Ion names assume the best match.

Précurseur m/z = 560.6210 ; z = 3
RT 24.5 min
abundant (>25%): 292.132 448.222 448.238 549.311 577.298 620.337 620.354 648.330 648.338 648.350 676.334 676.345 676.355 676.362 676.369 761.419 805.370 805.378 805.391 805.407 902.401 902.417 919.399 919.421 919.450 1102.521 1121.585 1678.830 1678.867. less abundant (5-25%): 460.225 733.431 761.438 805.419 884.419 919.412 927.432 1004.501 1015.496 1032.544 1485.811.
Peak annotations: y5 at 676.345; b6 at 648.338; b7 at 761.419; y6 at 805.378; y3 at 448.238; y7 at 919.421; y7-17 at 902.401; y2 at 292.132; a6 at 620.337; b10-17 at 1102.521; b5 at 577.298; a5 at 549.311; y7^2 at 460.225; y8 at 1032.544; y8-17 at 1015.496; b9 at 1004.501; a7 at 733.431
Candidates, best first:
1) GKDYIALNEDLRSW (50%)
2) GKDYLALNEDLRSW (50%)
Observed mass: 1678.841 Da

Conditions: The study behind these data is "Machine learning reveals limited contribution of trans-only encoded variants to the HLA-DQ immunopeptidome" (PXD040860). Origin (species): Homo sapiens. HLA-DQ affinity purification with SPVL3 antibody from cell pellets, acid elution, offline C18 RP-HPLC fractionation at pH 2 (2-min fractions), with iRT peptides added; nanoLC C18 gradient, TripleTOF 5600, positive mode IDA with CID. Conditions of this sample: run type: fraction series; strain: IHW09023; material: HLA-homozygous B lymphoblastoid cells; medium: RPMI with 15% fetal bovine serum and sodium pyruvate; extract: HLA-DQ-bound peptides (SPVL3 antibody affinity eluate); fraction: RP-HPLC fraction 23. Undigested sample; no protease applied. MS instrument: TripleTOF 5600.